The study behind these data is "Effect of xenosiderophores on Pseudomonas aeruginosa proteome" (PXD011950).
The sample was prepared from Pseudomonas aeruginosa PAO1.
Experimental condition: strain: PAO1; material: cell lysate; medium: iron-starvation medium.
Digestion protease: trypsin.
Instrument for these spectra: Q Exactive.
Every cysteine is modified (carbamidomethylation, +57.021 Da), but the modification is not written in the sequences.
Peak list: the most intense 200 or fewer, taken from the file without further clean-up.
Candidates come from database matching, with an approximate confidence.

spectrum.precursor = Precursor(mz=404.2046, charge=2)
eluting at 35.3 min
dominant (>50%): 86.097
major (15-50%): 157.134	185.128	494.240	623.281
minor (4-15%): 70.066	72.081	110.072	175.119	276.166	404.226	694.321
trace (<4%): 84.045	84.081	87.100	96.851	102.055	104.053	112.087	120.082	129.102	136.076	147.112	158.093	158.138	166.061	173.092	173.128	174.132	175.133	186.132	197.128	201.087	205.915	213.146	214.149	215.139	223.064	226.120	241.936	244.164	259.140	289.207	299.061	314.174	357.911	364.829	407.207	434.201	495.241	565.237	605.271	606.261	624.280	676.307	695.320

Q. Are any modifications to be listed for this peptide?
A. No.

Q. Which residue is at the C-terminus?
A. Arginine, written R.

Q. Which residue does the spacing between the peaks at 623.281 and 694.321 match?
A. A gap of 71.040 fits alanine (A), residue mass 71.037.

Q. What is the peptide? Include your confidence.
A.
- LAESMTR (firm)

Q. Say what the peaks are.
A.
mz,ion
84.045,imm E-18
86.097,imm L/I
87.100,imm L/I 13C
102.055,imm E
104.053,imm M
112.087,imm R-17
157.134,a2
158.093,y1-17
158.138,a2 13C
173.092,internal AE-28
175.119,y1
185.128,b2
186.132,b2 13C
201.087,internal AE
259.140,y2-17
276.166,y2
314.174,b3
407.207,y3
494.240,y4
495.241,y4 13C
605.271,y5-18
606.261,y5-17
623.281,y5
624.280,y5 13C
676.307,y6-18
694.321,y6
695.320,y6 13C

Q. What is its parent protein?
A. Pyochelin synthetase PchE (pchE, G3XCV2), residues 1331 to 1337.

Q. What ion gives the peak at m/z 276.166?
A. mz=276.166; ion=y2; description=the last 2 residues (TR), charge 1+

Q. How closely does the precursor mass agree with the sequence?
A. -1.2 ppm, based on a calculated m/z of 404.2051.

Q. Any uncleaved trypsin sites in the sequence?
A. Zero.